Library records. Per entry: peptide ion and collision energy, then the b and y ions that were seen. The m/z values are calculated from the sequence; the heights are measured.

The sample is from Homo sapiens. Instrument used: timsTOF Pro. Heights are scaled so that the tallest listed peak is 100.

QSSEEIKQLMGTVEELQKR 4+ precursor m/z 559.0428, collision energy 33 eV
[303.214,60%] [y2+],[431.272,66%] [y3+],[530.293,58%] [y9++],[544.357,35%] [y4+],
[652.356,76%] [y11++],[673.399,54%] [y5+],[674.299,97%] [b6+],[802.394,54%] [b7+],
[802.442,100%] [y6+],[901.496,35%] [y15++],[901.510,61%] [y7+],[1002.558,80%] [y8+],
[1059.579,39%] [y9+],[1190.620,33%] [y10+],[1303.704,56%] [y11+]

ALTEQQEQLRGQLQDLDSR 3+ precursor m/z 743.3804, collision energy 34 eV
[262.151,70%] [y2+],[377.178,38%] [y3+],[490.262,47%] [y4+],[543.277,74%] [b5+],
[594.310,18%] [y10++],[599.315,74%] [b10++],[605.289,34%] [y5+],[650.852,65%] [y11++],
[714.881,79%] [y12++],[733.348,35%] [y6+],[779.403,63%] [y13++],[843.432,100%] [y14++],
[846.432,25%] [y7+],[907.461,80%] [y15++],[926.482,42%] [b16++],[971.982,45%] [y16++],
[1022.506,91%] [y17++],[1031.512,25%] [y9+]

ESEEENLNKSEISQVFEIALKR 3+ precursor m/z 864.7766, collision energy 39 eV
[346.124,51%] [b3+],[416.298,57%] [y3+],[438.769,90%] [y7++],[475.167,62%] [b4+],
[487.335,59%] [y4+],[580.757,80%] [b10++],[595.848,100%] [y10++],[600.419,60%] [y5+],
[604.210,39%] [b5+],[652.390,63%] [y11++],[701.820,88%] [b12++],[718.253,39%] [b6+],
[729.462,74%] [y6+],[824.475,73%] [y14++],[858.900,86%] [b15++],[876.530,63%] [y7+],
[938.039,71%] [y16++],[975.599,8%] [y8+],[995.060,95%] [y17++],[1059.581,71%] [y18++],
[1089.016,78%] [b19++],[1103.657,18%] [y9+],[1160.507,51%] [b10+],[1190.689,17%] [y10+],
[1303.773,69%] [y11+],[1402.633,48%] [b12+]

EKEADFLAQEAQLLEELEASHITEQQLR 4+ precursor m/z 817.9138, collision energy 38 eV
[452.724,70%] [b8++],[556.296,54%] [y9++],[573.251,52%] [b5+],[616.793,73%] [b11++],
[680.823,71%] [b12++],[712.878,48%] [y12++],[720.320,12%] [b6+],[737.365,31%] [b13++],
[774.410,44%] [y6+],[777.400,97%] [y13++],[833.404,12%] [b7+],[841.921,84%] [y14++],
[898.463,100%] [y15++],[904.441,63%] [b8+],[955.005,76%] [y16++],[1019.034,56%] [y17++],
[1024.553,38%] [y8+],[1032.500,40%] [b9+],[1054.553,40%] [y18++],[1079.531,35%] [b19++],
[1111.585,30%] [y9+],[1119.074,50%] [y19++],[1275.164,48%] [y22++],[1311.665,16%] [y11+]

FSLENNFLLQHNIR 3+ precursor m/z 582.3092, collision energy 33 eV
[235.108,15%] [b2+],[288.203,25%] [y2+],[334.185,22%] [y5++],[390.727,38%] [y6++],
[402.246,21%] [y3+],[447.269,25%] [y7++],[520.804,21%] [y8++],[539.305,93%] [y4+],
[577.825,21%] [y9++],[591.277,11%] [b5+],[634.847,49%] [y10++],[667.363,100%] [y5+],
[672.341,17%] [b11++],[699.368,64%] [y11++],[705.320,28%] [b6+],[729.362,23%] [b12++],
[780.448,85%] [y6+],[852.389,11%] [b7+],[893.532,25%] [y7+],[1040.600,23%] [y8+],
[1154.643,11%] [y9+]